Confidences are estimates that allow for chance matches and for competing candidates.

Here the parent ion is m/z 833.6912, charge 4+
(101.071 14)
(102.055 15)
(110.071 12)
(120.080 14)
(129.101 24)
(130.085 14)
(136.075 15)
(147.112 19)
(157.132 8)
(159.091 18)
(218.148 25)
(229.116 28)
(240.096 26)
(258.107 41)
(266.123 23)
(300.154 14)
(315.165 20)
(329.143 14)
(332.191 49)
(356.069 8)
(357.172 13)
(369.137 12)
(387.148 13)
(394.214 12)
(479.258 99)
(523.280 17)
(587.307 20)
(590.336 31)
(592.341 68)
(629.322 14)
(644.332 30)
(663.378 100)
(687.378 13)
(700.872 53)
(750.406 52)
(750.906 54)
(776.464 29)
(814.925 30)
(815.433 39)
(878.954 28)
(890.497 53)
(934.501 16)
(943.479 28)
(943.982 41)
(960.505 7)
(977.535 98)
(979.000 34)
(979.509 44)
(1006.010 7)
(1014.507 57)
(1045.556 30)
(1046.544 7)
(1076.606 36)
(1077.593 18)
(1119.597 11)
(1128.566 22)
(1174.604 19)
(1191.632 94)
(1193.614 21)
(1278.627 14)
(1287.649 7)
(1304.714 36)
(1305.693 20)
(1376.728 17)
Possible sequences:
- HQKPVPAMGVQGGIVEQEAAIDVSNIAIFNAK (very high)
Theoretical neutral mass: 3330.7394 Da | Precursor mass error: -1.1 ppm | Explained intensity: 93% | Backbone bonds with an ion: 26 of 31 | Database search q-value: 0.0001 | Protein's organism: Vibrio cholerae | Stretches of unproven order: H1-Q2, P4-V5, A7-G9
Fragment ions: 663.38 y6, 479.26 y4, 977.54 y9, 1191.63 y11, 592.34 y5, 1014.51 b20^2+, 750.91 b15^2+ isotope, 700.87 b14^2+, 890.50 y8, 750.41 b15^2+, 332.19 y3, 979.51 b19^2+ isotope, 943.98 b18^2+ isotope, 258.11 int EQ, 815.43 b16^2+ isotope, 1304.71 y12, 1076.61 y10, 979.00 b19^2+, 590.34 b5, 644.33 b13^2+, 814.93 b16^2+, 1045.56 b10, 776.46 y7, 943.48 b18^2+, 229.12 int VE, 878.95 b17^2+, 240.10 int EQ-H2O, 218.15 y2, 129.10 y1-H2O, 266.12 b2, 1128.57 b22^2+, 1193.61 y23^2+, 587.31 b11^2+, 315.17 y3-NH3, 147.11 y1, 1174.60 y11-NH3, 523.28 b10^2+, 102.06 Imm-E, 629.32 b18^3+, 120.08 Imm-F, 329.14 int QEA, 101.07 Imm-Q, 130.09 y1-NH3, 1278.63 b25^2+, 300.15 int AID, 357.17 int VEQ, 387.15 int EQE, 687.38 b6, 394.21 b3, 369.14 int EQE-H2O, 110.07 Imm-H, 1006.01 b20-NH3^2+, 960.51 y9-NH3, 1287.65 b13

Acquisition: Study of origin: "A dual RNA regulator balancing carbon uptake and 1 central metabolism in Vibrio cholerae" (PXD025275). Source species: Vibrio cholerae O1 biovar El Tor str. N16961. Peptides were generated by digestion with trypsin. Fragmentation was carried out by HCD, with Q Exactive Plus as the instrument.